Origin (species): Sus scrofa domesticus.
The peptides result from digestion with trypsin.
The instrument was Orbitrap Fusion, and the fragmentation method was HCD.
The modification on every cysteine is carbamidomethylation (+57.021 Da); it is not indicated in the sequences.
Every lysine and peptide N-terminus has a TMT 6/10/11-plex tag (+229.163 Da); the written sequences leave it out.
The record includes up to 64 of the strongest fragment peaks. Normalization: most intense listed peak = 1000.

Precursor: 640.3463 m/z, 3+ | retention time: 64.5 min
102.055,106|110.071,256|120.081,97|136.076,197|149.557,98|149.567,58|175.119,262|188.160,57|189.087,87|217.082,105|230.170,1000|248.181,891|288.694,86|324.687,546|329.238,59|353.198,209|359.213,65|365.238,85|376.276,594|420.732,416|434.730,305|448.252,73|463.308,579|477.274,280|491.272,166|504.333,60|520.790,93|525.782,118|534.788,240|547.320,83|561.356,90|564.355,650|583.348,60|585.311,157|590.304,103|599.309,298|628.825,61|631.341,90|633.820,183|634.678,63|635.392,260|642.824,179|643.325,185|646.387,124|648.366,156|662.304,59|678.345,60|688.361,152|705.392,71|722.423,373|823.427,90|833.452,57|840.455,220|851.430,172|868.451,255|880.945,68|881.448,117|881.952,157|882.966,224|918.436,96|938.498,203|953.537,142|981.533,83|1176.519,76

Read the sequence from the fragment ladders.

The precursor at m/z 640.3463, charge 3+, has a neutral mass of 1918.017 Da.

The y series is read from the C-terminus and starts from water plus a proton (19.018):
y1 376.276: +357.258 = K(+229.16)
y2 463.308: +87.032 = S
y3 564.355: +101.047 = T
y4 635.392: +71.037 = A
y5 722.423: +87.031 = S
y7 938.498: +216.075 = possibly D + T, or E + S
Remaining mass between the last y ion and MH+: 980.53 = an open gap

Start at 1.007 (a proton) and follow the b series from the N-terminus:
b 648.366: +647.359 = an open gap
b 705.392: +57.026 = G
b 868.451: +163.059 = Y
b 981.533: +113.082 = L/I

These steps get as far as [gap 647.359]GYL[gap 216.075]SATSK, leaving the gaps open. Each L may be isoleucine.

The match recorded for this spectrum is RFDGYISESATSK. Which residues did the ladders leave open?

- (+229.16)-RFD: calculated 647.359, observed 647.359
- SE: calculated 216.075, observed 216.075
Its calculated mass is 1918.020 Da, and the precursor gives 1918.017.

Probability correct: 99%
Peak annotations: 376.28 [y1] | 463.31 [y2] | 564.36 [y3] | 635.39 [y4] | 722.42 [y5] | 938.50 [y7] | 648.37 [b3] | 324.69 [b3++] | 705.39 [b4] | 353.20 [b4++] | 868.45 [b5] | 434.73 [b5++] | 981.53 [b6] | 491.27 [b6++] | 534.79 [b7++] | 599.31 [b8++] | 642.82 [b9++] | 678.35 [b10++] | 833.45 [y6-H2O] | 631.34 [b3-NH3] | 688.36 [b4-NH3] | 851.43 [b5-NH3] | 525.78 [b7-H2O++] | 590.30 [b8-H2O++] | 633.82 [b9-H2O++] | 840.46 [a5] | 953.54 [a6] | 634.68 [p-NH3+++] | 189.09 [internal TS] | 217.08 [internal SE] | 102.06 [imm. E] | 120.08 [imm. F] | 136.08 [imm. Y] | 230.17 [cleaved tag] | 643.33 [b9++ 13C]